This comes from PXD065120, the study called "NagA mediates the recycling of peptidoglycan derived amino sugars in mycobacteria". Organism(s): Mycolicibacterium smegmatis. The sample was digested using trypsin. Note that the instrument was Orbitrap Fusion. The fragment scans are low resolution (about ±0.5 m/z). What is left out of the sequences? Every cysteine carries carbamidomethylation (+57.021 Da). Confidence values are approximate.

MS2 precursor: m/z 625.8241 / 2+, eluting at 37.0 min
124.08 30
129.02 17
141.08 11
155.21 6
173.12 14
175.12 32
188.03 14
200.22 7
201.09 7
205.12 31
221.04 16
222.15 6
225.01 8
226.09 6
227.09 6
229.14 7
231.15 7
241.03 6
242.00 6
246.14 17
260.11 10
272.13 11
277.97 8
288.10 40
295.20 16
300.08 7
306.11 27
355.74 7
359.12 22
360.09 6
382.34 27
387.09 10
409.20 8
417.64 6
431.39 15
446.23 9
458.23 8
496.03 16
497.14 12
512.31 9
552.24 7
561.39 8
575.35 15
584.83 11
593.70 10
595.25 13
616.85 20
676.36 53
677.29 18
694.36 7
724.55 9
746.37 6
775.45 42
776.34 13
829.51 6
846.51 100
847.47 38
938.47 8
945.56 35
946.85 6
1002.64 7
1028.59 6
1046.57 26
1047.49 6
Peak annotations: 175.12 is y1 +R | 246.14 is y2 +A | 359.12 is y3 +L | 446.23 is y4 +S | 676.36 is y6 +TE | 775.45 is y7 +V | 846.51 is y8 +A | 945.56 is y9 +V | 1046.57 is y10 +T | 205.12 is b2 +GM[+15.9949] | 306.11 is b3 +T | 229.14 is y2-NH3 | 829.51 is y8-NH3 | 1028.59 is y10-H2O | 188.03 is b2-NH3 | 288.10 is b3-H2O | 387.09 is b4-H2O | 458.23 is b5-H2O | 575.35 is y5 or b6 | 616.85 is parent-H2O²⁺ | 360.09 is y3 iso1 | 677.29 is y6 iso1 | 776.34 is y7 iso1 | 847.47 is y8 iso1 | 1047.49 is y10 iso1
Candidates:
1. GM[+15.9949]TVAVTESLAR, probability 99%
Mods: oxidation on M2
Formula: C51H91N15O19S
Theoretical neutral mass: 1249.6336 Da
Precursor mass error: +0.0 ppm
Explained intensity: 60%
Bonds covered: 9 of 11
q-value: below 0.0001
Protein's organism: Mycolicibacterium smegmatis
Observed mass: 1249.634 Da